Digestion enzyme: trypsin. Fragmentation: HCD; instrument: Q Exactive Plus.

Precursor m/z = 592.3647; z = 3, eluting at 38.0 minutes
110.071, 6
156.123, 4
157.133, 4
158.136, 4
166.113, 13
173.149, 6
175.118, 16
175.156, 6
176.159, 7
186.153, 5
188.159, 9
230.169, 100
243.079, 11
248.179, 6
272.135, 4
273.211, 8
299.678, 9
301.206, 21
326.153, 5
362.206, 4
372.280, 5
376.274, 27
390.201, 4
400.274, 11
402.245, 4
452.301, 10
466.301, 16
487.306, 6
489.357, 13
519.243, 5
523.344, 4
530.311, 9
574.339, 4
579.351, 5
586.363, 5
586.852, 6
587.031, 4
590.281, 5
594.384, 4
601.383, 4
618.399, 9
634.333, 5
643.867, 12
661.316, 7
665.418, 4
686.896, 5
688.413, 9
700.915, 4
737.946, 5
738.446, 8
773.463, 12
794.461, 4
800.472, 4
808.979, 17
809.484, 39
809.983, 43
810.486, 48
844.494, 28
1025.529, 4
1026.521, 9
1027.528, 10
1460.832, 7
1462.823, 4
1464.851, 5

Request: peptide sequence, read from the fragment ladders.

Precursor m/z 592.3647 at 3+ works out to 1774.072 Da neutral mass.

Starting from water plus a proton (19.018), the y series reads from the C-terminus:
y1 376.274: +357.256 = K(+229.16)
y2 489.357: +113.083 = L/I
y3 618.399: +129.042 = E
y5 844.494: +226.095 = a gap that could be E + P
Final y -> MH+: 930.59 = a gap (residues unknown)

b ions: N-terminus first, starting mass one proton (1.007):
b1 301.206: +300.199 = A with the terminal +229.16
b2 400.274: +99.068 = V
b3 487.306: +87.032 = S
b4 574.339: +87.033 = S

Joining the ladders at b 574.339 and y 844.494: 357.25 = K(+229.16)

Together the steps give [+229.1629]-AVSSK[+229.1629][226.095]ELK[+229.1629], with each open stretch written as its mass. Mass does not tell L from I, so L stands for either.

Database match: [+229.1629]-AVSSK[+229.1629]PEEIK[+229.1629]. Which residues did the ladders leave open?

The gap of 226.095 is PE, calculated 226.095.
The whole peptide comes to 1774.081 Da, against 1774.072 measured.

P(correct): 0.99
Identified fragments:
whole tag	230.169
y5	844.494
y1	376.274
b1	301.206
b5++	466.301
y2	489.357
b8++	643.867
b2	400.274
y3	618.399
y8++	688.413
a1	273.211
y9++ M+1	738.446
b3	487.306
a2	372.280
b7++	579.351
y9++	737.946
p-H2O+++	586.363
b4	574.339
y6++	601.383